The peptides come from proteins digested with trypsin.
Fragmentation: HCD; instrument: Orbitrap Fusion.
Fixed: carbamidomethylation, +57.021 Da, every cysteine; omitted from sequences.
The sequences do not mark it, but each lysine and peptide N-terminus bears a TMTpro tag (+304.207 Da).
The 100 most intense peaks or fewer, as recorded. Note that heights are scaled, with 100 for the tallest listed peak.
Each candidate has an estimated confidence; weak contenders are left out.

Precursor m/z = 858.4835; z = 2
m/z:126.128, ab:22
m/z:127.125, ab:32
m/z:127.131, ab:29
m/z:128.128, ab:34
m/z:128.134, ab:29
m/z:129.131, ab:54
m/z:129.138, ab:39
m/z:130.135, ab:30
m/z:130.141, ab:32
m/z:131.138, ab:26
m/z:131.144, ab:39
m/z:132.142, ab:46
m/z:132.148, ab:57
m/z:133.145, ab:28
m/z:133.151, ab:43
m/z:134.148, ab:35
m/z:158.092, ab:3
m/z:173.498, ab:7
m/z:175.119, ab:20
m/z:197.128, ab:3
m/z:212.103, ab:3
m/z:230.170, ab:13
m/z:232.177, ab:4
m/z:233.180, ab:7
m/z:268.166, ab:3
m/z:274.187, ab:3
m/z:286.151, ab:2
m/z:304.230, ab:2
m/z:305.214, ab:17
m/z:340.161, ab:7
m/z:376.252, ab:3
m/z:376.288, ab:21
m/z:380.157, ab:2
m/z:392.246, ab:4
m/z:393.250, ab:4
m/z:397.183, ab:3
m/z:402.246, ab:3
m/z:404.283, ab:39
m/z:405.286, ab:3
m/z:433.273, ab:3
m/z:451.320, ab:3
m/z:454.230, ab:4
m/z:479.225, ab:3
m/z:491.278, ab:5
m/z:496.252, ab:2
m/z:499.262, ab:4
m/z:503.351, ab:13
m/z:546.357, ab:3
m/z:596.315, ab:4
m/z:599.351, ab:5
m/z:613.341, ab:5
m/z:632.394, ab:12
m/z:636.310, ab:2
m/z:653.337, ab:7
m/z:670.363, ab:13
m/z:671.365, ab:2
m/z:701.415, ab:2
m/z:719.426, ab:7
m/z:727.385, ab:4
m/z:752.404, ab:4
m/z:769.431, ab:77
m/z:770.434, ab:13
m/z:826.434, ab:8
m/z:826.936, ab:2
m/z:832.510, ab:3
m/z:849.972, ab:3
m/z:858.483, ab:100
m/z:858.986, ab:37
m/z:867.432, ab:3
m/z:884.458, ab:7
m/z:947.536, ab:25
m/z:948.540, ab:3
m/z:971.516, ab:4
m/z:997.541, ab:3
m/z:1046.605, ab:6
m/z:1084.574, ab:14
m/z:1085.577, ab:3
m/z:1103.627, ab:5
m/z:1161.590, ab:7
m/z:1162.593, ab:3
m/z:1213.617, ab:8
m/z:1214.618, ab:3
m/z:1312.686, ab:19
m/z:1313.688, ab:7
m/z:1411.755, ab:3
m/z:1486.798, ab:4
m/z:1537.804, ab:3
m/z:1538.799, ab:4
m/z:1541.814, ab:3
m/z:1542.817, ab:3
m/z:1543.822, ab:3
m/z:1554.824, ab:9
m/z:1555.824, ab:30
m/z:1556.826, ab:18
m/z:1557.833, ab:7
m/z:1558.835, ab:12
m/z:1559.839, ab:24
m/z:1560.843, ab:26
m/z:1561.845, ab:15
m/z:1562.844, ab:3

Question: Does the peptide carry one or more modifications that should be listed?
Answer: No modification to report.

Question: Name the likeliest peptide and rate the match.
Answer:
#1 VVESLDVGPNQVR | firm

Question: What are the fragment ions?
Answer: parent 2+ at 858.483; y7 at 769.431; tag reporter at 132.148; tag reporter at 129.131; tag reporter at 132.142; tag reporter at 133.151; tag reporter at 129.138; tag reporter at 131.144; b1 at 404.283; parent 2+ isotope at 858.986; tag reporter at 134.148; tag reporter at 128.128; tag reporter at 130.141; tag reporter at 127.125; tag reporter at 130.135; tag reporter at 128.134; tag reporter at 127.131; tag reporter at 133.145; tag reporter at 131.138; b6 at 947.536; tag reporter at 126.128; a1 at 376.288; y1 at 175.119; y12 at 1312.686; intact tag at 305.214; y10 at 1084.574; y6 at 670.363; b2 at 503.351; y7 isotope at 770.434; b3 at 632.394; y11 at 1213.617; y6-NH3 at 653.337; y12 isotope at 1313.688; y8 at 884.458; b4 at 719.426; int(PNQ) at 340.161; b7 at 1046.605; b8 at 1103.627; y5 at 613.341; y5-NH3 at 596.315; y7-NH3 at 752.404; y4-NH3 at 499.262; int(GPNQ) at 397.183; b6 isotope at 948.540; b5 at 832.510; int(PN) at 212.103; b1 isotope at 405.286; y9 at 997.541; y3 at 402.246; y1-NH3 at 158.092; y2 at 274.187; y8-NH3 at 867.432; y10 isotope at 1085.577; y11 isotope at 1214.618; parent-NH3 2+ at 849.972; y6 isotope at 671.365; b4-H2O at 701.415